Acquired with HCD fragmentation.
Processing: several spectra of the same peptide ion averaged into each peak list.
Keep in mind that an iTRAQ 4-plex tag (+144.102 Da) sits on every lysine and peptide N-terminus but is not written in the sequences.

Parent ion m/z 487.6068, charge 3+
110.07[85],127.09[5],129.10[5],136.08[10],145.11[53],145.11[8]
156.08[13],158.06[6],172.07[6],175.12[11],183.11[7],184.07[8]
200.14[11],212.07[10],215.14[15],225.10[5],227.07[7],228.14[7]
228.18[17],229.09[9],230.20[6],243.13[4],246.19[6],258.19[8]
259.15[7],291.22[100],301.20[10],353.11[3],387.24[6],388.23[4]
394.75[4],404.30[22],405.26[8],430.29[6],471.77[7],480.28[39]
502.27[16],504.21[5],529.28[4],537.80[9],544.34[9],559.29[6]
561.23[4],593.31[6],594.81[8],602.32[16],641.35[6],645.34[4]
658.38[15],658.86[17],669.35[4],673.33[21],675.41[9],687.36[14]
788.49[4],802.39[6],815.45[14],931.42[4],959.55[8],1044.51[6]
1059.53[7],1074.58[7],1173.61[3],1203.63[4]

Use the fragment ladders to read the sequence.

At charge 3+, a precursor m/z of 487.6068 gives a neutral mass of 1459.799 Da.

y fragments, read from the C-terminus, starting with one water and one proton (19.018):
y1 291.22: +272.20 = K(+144.10)
y? 675.41: +384.19 = an unread stretch
y? 788.49: +113.08 = L/I
y? 959.55: +171.06 = possibly G + N
y? 1074.58: +115.03 = D
y? 1203.63: +129.05 = E
End of the y ladder to MH+: 257.18 = L/I with the terminal +144.10

With a proton (1.007) as the starting point, the b ladder from the N-terminus reads:
b1 258.19: +257.18 = L/I with the terminal +144.10
b2 387.24: +129.05 = E
b3 502.27: +115.03 = D
b4 559.29: +57.02 = G
b5 673.33: +114.04 = N

Partial sequence: LEDGNL{384.19}K. Any L could be I.

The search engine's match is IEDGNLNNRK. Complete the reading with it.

NNR accounts for the 384.19 gap (calc. 384.187).
Calculated mass 1459.799 Da; observed 1459.799 Da.

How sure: very high, 99%
Peak annotations:
cleaved tag	145.11
a1	230.20
b1	258.19
y1	291.22
b2	387.24
y5^2	394.75
y2-NH3	430.29
y7-NH3^2	471.77
y7^2	480.28
b3	502.27
y8-NH3^2	529.28
y8^2	537.80
y3-NH3	544.34
b4	559.29
y9-H2O^2	593.31
y9^2	602.32
a5	645.34
y4-NH3	658.38
b5	673.33
y4	675.41
y5	788.49
y7	959.55
y8	1074.58
y9	1203.63